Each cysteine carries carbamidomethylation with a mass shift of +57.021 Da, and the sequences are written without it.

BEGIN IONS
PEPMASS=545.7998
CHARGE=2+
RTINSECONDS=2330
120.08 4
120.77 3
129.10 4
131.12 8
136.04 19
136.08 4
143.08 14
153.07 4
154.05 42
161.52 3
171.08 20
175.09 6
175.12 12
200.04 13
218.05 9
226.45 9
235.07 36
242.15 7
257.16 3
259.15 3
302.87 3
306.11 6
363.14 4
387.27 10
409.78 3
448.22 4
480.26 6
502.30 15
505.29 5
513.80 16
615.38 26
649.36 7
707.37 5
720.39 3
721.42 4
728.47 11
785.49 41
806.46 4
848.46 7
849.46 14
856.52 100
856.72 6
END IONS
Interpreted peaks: b2-CH4SO (171.08) | y1 (175.12) | b2 (235.07) | int. AGL (242.15) | y2-NH3 (257.16) | b3 (306.11) | b4 (363.14) | y3 (387.27) | y4 (502.30) | p-CH4SO^2 (513.80) | y5 (615.38) | y6 (728.47) | y7 (785.49) | y8 (856.52)
Putative peptide: SM[+15.9949]AGLIDLVR
Reliability: secure
PTMs: oxidation on M2; Molecular formula: C46H83N13O15S; Theoretical neutral mass: 1089.5852 Da; Explained intensity: 59%; Bond coverage: 7 of 9; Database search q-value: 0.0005; Measured neutral mass: 1089.585 Da

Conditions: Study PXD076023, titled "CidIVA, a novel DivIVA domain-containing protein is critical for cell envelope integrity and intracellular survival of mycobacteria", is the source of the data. FLAG immunoprecipitation from cell lysates; reduction with TCEP, alkylation with iodoacetamide, trypsin digestion 16 h at 37 °C, C18 cleanup; LC-MS/MS on Orbitrap, Proteome Discoverer results. Cleavage enzyme: trypsin. Acquired on orbitrap with HCD.